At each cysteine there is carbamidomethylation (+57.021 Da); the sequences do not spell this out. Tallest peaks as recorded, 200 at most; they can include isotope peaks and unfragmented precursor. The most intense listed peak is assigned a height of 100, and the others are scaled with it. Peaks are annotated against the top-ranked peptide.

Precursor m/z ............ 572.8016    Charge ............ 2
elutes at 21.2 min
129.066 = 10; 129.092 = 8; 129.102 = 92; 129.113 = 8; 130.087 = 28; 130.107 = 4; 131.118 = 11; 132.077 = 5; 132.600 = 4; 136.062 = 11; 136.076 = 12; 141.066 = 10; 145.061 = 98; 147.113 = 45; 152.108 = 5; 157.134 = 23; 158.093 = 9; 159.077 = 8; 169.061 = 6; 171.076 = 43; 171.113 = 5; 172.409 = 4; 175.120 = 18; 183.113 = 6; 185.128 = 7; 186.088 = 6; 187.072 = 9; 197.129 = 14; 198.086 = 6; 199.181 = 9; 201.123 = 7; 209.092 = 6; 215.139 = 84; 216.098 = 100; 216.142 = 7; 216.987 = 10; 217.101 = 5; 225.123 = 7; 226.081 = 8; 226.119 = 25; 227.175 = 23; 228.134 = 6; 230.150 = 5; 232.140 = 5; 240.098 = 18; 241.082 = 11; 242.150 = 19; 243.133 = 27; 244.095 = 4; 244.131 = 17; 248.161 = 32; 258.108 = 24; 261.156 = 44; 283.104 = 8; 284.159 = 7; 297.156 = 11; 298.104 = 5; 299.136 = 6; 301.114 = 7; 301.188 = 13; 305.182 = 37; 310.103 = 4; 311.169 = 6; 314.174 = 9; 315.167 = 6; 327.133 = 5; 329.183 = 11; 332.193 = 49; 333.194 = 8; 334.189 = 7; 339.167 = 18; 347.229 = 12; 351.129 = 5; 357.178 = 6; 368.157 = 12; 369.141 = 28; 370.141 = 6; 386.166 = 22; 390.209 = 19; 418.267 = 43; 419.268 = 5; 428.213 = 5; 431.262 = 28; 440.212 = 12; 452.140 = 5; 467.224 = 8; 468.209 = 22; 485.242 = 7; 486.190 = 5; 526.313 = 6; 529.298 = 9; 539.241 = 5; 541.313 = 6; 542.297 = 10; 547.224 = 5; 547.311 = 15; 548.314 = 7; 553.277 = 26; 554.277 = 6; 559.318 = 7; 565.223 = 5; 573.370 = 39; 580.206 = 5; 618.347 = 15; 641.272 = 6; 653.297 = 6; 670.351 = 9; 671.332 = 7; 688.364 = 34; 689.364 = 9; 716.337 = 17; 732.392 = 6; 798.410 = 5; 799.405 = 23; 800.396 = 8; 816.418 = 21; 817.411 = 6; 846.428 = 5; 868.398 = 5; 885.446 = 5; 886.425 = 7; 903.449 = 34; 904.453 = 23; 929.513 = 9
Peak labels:
147.113,y1
261.156,y2
332.193,y3
431.262,y4
559.318,y5
688.364,y6
816.418,y7
929.513,y8
145.061,b2
216.098,b3
329.183,b4
129.102,y1-H2O
130.087,y1-NH3
244.131,y2-NH3
315.167,y3-NH3
542.297,y5-NH3
670.351,y6-H2O
671.332,y6-NH3
798.410,y7-H2O
198.086,b3-H2O
311.169,b4-H2O
440.212,b5-NH3
301.188,a4
242.150,internal GAL
339.167,internal EQV-H2O
357.178,internal EQV
368.157,internal QEQ-H2O
386.166,internal QEQ
428.213,internal EQVA
130.107,y1-H2O isotope
217.101,b3 isotope
333.194,y3 isotope
689.364,y6 isotope
Hits:
- SGALQEQVANK	very high
Theoretical neutral mass: 1143.5884 Da
Mass error: +0.2 ppm
Cleavages seen: 9 of 10
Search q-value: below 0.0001
Protein match: Methionine--tRNA ligase (metG, B4ESY6)
Organism: Proteus mirabilis
Precursor neutral mass: 1143.589 Da
Order not shown by the fragments: S1-G2
Further peaks fit a co-eluting peptide: LEGNNAELGTK (2+, m/z 573.29): b2 243.133, y2 248.161, y3 305.182, y4 418.267, y5 547.311, y6 618.347, y7 732.392, y8 846.428, y9 903.449

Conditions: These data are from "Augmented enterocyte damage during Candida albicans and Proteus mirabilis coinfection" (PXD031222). Organisms in this study: Candida albicans and Proteus mirabilis HI4320. Recorded for this sample: strain: HI4320; medium: KBM cell culture medium; treatment: none (unconditioned medium); time: 5 h. Digest: trypsin. What were the spectra measured on? Q Exactive HF.